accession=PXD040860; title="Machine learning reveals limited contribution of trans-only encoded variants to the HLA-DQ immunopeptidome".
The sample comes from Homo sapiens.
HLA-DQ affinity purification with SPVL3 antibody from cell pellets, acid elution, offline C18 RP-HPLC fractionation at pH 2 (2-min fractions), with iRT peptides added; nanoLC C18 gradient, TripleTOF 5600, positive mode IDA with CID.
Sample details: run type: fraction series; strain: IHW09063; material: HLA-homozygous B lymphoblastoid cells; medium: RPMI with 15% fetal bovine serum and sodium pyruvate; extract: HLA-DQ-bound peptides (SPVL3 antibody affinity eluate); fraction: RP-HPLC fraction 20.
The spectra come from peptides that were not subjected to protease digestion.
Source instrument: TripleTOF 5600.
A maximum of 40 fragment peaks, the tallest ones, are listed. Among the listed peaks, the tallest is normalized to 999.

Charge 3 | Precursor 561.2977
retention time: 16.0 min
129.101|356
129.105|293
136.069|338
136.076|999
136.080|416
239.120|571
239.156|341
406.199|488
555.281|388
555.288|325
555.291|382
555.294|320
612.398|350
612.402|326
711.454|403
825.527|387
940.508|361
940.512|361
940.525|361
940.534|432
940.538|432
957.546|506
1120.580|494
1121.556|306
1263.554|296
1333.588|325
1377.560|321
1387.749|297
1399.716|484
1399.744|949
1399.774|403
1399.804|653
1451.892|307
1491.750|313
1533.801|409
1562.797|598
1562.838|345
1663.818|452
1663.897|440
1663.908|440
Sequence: LARLTGVNDKMAEYT - 0.90
Formula: C72H120N20O24S; Calculated mass: 1680.8505 Da; Share of listed intensity explained: 23%; Bond coverage: 5 of 14; Protein: Golgi SNAP receptor complex member 1 (GOSR1, O95249); Observed mass: 1680.871 Da; Order taken from the database: L1-G6, N8-D9, K10-E13
Fragment matches:
b6: 612.398
b7: 711.454
b9: 940.525
b13: 1399.744
b14: 1562.797
p-H2O+++: 555.288
Y immonium: 136.076